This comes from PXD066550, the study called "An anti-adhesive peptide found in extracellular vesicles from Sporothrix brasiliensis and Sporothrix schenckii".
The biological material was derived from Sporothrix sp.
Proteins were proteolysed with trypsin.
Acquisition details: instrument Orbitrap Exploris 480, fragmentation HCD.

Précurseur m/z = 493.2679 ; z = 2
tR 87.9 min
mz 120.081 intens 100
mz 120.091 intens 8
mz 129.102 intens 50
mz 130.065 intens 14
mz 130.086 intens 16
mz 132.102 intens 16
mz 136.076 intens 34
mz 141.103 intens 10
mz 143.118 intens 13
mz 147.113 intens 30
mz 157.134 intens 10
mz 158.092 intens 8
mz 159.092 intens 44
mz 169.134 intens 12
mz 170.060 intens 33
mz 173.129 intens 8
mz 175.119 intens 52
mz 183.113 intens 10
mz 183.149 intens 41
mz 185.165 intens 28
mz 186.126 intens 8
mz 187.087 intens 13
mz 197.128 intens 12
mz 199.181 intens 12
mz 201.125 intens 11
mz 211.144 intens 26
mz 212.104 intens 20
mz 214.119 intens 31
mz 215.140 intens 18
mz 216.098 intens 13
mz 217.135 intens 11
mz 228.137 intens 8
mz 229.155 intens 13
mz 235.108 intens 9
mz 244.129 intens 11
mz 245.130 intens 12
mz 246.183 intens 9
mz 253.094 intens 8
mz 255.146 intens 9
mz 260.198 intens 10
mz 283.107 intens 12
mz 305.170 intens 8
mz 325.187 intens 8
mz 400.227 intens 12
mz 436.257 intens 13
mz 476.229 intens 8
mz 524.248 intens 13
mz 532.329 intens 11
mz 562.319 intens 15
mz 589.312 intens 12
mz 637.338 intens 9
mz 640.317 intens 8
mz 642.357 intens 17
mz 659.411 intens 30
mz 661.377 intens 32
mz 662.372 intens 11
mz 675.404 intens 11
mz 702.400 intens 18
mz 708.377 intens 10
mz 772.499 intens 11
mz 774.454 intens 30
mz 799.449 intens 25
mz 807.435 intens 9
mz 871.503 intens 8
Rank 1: WPIIWDR (tentative) / WPLIWDR (tentative)
Measured neutral mass: 984.521 Da
Annotation, taking the likeliest candidate: 175.119 [y1] | 159.092 [imm(W)] | 799.449 [y6] | 702.400 [y5] | 400.227 [y6(2+)] | 589.312 [y4] | 476.229 [y3] | 158.092 [y1-NH3]